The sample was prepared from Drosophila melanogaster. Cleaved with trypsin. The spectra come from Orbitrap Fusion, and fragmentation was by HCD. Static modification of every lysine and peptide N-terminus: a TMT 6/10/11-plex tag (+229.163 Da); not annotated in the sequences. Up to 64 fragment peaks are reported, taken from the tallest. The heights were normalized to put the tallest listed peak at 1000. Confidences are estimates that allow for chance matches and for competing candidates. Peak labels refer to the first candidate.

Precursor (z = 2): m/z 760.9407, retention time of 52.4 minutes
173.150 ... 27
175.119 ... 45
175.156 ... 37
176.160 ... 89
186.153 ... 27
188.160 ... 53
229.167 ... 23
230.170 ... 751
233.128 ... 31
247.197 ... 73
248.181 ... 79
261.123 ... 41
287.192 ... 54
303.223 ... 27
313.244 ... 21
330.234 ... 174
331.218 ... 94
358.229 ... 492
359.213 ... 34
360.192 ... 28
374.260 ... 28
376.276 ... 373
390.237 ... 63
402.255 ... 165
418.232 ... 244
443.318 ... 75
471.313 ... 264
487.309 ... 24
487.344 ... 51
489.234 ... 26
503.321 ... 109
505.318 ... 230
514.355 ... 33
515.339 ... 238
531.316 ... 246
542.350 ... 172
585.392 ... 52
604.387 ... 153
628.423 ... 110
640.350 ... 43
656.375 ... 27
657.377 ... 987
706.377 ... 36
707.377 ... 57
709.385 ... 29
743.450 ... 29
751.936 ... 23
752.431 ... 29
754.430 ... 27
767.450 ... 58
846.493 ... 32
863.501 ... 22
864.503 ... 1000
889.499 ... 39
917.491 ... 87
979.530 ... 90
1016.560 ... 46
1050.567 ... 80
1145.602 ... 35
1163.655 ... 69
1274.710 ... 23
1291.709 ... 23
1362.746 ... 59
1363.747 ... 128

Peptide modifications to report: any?
No, nothing to report.

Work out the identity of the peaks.
y1	376.28
y2	505.32
y3	604.39
y4	767.45
y5	864.50
y6	979.53
y7	1050.57
y8	1163.66
b1	358.23
b2	471.31
b3	542.35
b4	657.38
b5	754.43
b6	917.49
b7	1016.56
b8	1145.60
y2-H2O	487.31
y5-H2O	846.49
b4-NH3	640.35
a1	330.23
a2	443.32
a3	514.36
a6	889.50
precursor-H2O^2+	751.94
precursor-NH3^2+	752.43
int(PY-CO)	233.13
int(PY)	261.12
int(PYV)	360.19
int(PYVE)	489.23
cleaved tag	230.17

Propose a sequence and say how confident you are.
1. QLADPYVEK: 99%

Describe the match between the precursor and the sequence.
Error in ppm: +1.1 (calculated m/z 760.9399).

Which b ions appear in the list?
b1, b2, b3, b4, b5, b6, b7 and b8.